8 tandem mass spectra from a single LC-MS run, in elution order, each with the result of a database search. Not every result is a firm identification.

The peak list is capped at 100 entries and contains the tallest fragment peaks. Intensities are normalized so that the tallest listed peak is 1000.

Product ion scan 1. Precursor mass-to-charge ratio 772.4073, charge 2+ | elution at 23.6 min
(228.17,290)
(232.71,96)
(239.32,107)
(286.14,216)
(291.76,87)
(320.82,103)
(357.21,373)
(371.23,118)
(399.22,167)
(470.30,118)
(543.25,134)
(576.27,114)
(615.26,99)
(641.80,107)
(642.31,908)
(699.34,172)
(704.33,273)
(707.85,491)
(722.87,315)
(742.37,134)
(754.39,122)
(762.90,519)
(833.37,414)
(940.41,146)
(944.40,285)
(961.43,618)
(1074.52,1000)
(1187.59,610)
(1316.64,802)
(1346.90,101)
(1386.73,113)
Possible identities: not identified

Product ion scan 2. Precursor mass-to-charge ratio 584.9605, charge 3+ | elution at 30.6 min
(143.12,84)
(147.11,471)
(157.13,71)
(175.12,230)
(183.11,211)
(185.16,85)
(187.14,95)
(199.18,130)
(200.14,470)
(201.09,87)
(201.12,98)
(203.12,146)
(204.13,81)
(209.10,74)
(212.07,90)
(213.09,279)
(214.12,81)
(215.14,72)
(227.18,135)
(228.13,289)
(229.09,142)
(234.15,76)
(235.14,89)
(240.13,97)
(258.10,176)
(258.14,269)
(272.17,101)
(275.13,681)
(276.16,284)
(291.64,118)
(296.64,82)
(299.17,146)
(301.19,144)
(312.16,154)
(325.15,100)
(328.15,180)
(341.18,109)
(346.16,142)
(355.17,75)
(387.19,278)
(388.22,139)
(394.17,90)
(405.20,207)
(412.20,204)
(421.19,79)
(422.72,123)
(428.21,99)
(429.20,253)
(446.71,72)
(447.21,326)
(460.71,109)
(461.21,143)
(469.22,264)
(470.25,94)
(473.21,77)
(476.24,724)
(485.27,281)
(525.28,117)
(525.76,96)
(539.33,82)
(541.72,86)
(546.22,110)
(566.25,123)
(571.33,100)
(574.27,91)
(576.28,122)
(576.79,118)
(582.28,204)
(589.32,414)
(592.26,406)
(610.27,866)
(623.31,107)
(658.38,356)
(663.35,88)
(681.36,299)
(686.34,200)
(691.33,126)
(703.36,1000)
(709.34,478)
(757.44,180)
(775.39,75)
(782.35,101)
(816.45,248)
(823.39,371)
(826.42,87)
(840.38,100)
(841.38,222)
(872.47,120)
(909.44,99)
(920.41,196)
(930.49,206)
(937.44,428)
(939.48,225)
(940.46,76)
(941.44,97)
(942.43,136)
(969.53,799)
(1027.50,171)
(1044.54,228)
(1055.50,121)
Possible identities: unknown

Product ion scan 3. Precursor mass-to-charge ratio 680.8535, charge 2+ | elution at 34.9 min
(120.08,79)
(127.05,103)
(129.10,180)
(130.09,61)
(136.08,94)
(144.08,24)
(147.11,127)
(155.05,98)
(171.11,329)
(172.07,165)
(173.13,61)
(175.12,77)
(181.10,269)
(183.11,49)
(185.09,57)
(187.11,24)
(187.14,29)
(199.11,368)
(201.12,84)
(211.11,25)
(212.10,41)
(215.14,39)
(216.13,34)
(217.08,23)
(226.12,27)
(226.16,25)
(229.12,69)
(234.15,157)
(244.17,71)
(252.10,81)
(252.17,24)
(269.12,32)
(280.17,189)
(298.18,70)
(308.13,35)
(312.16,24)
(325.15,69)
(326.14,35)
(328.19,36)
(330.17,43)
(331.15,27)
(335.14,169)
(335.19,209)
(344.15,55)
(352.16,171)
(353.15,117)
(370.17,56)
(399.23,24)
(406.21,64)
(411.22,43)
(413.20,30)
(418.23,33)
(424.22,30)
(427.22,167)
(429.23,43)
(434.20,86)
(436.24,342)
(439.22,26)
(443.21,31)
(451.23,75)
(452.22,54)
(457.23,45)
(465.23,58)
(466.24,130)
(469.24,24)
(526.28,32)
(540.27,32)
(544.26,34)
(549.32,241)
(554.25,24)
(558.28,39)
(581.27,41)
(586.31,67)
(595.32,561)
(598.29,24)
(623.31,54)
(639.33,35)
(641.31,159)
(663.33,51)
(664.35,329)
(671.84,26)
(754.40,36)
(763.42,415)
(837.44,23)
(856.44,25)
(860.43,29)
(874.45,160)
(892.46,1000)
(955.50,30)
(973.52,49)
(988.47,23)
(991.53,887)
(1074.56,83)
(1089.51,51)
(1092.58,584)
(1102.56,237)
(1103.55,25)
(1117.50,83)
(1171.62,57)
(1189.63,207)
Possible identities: none found

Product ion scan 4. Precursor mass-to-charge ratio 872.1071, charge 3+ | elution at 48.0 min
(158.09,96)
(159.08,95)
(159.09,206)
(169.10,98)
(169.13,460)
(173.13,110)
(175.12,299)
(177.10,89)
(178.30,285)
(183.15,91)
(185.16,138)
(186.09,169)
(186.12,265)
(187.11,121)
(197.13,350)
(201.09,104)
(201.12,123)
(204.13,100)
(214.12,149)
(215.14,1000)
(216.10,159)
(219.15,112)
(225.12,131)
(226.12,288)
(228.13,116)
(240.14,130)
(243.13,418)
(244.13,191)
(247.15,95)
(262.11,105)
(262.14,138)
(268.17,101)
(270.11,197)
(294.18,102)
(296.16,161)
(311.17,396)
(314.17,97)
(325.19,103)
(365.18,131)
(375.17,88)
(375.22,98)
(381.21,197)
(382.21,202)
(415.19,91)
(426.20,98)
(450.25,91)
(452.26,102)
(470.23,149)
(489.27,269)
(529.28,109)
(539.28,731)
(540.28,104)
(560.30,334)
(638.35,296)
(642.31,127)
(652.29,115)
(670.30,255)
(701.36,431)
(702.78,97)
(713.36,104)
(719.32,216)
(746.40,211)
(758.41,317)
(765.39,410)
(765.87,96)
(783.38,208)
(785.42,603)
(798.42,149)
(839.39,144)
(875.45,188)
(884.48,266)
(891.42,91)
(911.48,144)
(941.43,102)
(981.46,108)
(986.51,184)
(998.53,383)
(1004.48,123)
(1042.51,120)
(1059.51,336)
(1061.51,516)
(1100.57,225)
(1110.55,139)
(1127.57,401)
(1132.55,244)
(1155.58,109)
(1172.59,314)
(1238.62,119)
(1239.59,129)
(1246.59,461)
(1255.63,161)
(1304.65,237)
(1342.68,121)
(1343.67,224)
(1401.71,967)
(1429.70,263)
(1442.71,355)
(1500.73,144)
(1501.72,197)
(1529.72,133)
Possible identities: {"GVNEAELREIASSQENVFVSASFK via the M+3 peak": 0.85, "GVN(deam)EAELREIASSQENVFVSASFK via the M+2 peak": 0.10}
Deamidation and a 13C precursor both add about 1 Da.
Peak identities under the best match: 294.18 = y2+, 296.16 = internal-AEL-H2O, 314.17 = internal-AEL, 381.21 = y3+, 452.26 = y4+, 539.28 = y5+, 638.35 = y6+, 713.36 = b7+, 785.42 = y7+, 798.42 = y15-H2O++, 884.48 = y8+, 981.46 = b9-NH3+, 998.53 = y9+, 1110.55 = y10-NH3+, 1127.57 = y10+, 1238.62 = y11-NH3+, 1255.63 = y11+, 1342.68 = y12+, 1429.70 = y13+, 1500.73 = y14+

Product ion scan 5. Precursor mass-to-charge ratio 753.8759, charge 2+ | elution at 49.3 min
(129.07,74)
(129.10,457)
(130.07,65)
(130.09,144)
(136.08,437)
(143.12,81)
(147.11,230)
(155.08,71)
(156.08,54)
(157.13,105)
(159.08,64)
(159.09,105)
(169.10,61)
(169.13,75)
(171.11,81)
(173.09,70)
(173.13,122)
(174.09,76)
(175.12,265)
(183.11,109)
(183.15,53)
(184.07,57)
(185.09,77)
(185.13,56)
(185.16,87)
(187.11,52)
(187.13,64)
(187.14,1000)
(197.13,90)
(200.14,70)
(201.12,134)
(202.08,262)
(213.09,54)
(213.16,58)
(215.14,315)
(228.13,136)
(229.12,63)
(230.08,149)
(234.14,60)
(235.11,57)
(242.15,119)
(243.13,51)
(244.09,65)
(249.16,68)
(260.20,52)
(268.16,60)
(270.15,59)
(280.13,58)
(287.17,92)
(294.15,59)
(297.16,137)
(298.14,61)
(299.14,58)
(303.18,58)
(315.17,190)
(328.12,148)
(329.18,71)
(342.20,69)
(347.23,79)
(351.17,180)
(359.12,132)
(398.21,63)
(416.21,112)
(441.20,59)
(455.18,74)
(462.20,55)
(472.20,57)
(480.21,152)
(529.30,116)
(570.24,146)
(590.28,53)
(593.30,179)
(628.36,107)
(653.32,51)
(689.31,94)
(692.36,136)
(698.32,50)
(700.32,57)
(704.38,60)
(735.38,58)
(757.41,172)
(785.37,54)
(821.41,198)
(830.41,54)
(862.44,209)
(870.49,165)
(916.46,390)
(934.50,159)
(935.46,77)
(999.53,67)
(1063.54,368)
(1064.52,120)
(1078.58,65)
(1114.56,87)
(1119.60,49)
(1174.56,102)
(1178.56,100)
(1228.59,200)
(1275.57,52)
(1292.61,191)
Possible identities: {"NSLQFPDDIEISK via the M+1 peak": 0.80, "NSLQ(deam)FPDDIEISK": 0.10}
Deamidation and a 13C precursor both add about 1 Da.
Peak identities under the best match: 129.10 = y1-H2O+, 130.09 = y1-NH3+, 147.11 = y1+, 174.09 = a2+, 184.07 = b2-H2O+, 202.08 = b2+, 234.14 = y2+, 287.17 = a3+, 297.16 = b3-H2O+, 298.14 = b3-NH3+, 315.17 = b3+, 347.23 = y3+, 704.38 = y6+, 916.46 = y8+, 1063.54 = y9+, 1174.56 = y10-NH3+

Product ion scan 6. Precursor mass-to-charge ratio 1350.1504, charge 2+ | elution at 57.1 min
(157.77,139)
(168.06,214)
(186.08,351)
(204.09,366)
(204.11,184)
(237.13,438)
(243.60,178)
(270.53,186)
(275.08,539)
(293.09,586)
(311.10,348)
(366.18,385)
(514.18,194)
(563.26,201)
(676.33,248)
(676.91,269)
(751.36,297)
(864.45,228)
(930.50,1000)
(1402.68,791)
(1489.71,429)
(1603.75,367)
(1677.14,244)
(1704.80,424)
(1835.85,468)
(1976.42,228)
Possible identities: {"LHENTIGVMTNSPPYDFHMLNLR": 0.90}
Peak identities: 864.45 = b8+, 930.50 = y7+, 1402.68 = y11+, 1489.71 = y12+, 1603.75 = y13+, 1704.80 = y14+, 1835.85 = y15+

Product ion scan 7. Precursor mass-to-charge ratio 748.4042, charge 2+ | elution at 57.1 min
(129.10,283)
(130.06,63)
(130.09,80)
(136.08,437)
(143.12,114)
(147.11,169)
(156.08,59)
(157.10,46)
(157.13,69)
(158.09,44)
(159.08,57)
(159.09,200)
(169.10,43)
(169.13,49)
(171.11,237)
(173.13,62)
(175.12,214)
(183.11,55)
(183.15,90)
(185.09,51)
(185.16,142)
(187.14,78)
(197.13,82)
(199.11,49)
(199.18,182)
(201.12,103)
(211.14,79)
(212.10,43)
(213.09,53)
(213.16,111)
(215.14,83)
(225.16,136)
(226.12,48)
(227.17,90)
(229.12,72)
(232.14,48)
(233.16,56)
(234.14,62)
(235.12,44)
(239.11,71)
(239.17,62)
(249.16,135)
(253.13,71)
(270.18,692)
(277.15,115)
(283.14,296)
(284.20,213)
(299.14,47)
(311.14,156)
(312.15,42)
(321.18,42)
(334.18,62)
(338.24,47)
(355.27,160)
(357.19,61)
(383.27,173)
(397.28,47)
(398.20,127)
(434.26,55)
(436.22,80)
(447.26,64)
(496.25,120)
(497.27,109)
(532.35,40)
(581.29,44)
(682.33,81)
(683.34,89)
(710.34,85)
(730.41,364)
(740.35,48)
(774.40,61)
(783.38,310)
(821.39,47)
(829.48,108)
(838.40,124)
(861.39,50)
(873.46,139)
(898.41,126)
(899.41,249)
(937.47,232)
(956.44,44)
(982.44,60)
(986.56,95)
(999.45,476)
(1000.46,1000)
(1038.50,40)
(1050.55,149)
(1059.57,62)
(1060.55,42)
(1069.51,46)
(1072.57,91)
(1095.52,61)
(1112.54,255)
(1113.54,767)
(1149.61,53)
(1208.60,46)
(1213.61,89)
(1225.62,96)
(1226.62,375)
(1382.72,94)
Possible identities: {"AVVLMGKNTM(ox)MRK via the M+1 peak": 0.75, "AVVLMGKNTMM(ox)RK via the M+1 peak": 0.25}
Too few site-determining ions to place the modification firmly.
Peak identities under the best match: 129.10 = y1-H2O+, 130.09 = y1-NH3+, 143.12 = a2+, 147.11 = y1+, 171.11 = b2+, 270.18 = b3+, 355.27 = a4+, 383.27 = b4+, 434.26 = y3+, 581.29 = y4+, 682.33 = y5+, 683.34 = y5+ iso1, 1095.52 = y9-NH3+, 1112.54 = y9+, 1113.54 = y9+ iso1, 1208.60 = y10-NH3+, 1225.62 = y10+, 1226.62 = y10+ iso1

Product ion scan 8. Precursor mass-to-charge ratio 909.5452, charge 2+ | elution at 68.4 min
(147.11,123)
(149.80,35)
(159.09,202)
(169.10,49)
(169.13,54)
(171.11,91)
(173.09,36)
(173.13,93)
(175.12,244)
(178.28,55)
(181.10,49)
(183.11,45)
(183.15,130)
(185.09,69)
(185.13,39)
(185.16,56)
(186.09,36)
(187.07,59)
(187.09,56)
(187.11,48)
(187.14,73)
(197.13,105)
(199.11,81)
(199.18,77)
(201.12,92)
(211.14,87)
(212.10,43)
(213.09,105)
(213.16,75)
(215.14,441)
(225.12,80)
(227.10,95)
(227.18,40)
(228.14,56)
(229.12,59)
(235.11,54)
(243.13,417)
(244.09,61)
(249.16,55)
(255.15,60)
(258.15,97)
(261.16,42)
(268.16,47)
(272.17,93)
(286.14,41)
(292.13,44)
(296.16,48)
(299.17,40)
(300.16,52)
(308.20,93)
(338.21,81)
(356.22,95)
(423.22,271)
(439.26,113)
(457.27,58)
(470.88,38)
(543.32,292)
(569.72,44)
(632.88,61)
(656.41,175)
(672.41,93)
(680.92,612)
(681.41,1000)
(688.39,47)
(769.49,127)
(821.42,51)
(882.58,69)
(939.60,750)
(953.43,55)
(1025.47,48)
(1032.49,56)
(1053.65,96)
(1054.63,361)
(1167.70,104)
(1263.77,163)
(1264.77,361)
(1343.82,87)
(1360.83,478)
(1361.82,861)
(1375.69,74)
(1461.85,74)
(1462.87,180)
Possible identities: {"ELITPPLN(deam)GLILPGITR": 0.99}
Peak identities: 171.11 = internal-GL, 175.12 = y1+, 181.10 = internal-TP-H2O, 183.15 = internal-PL-CO, 199.11 = internal-TP, 199.18 = internal-LI-CO, 201.12 = internal-LN(deam)-CO, 211.14 = internal-PL, 215.14 = a2+, 225.12 = b2-H2O+, 227.18 = internal-LI, 229.12 = internal-LN(deam), 243.13 = b2+, 268.16 = internal-LPG, 286.14 = internal-LN(deam)G, 308.20 = internal-PPL, 338.21 = b3-H2O+, 356.22 = b3+, 423.22 = internal-PPLN(deam), 439.26 = b4-H2O+, 457.27 = b4+, 543.32 = y5+, 632.88 = y12++, 656.41 = y6+, 672.41 = y13-H2O++, 681.41 = y13++, 769.49 = y7+, 882.58 = y8+, 939.60 = y9+, 1054.63 = y10+, 1167.70 = y11+, 1264.77 = y12+, 1361.82 = y13+, 1462.87 = y14+

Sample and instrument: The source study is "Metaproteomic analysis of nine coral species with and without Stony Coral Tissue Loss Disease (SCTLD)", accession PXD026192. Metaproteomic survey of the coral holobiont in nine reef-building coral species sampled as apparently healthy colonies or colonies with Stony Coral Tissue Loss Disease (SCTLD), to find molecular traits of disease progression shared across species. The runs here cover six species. Sample details: organism: Meandrina meandrites; material: coral nubbin (tissue with skeleton). Proteolysis was carried out with trypsin. Measured on Orbitrap Fusion Lumos.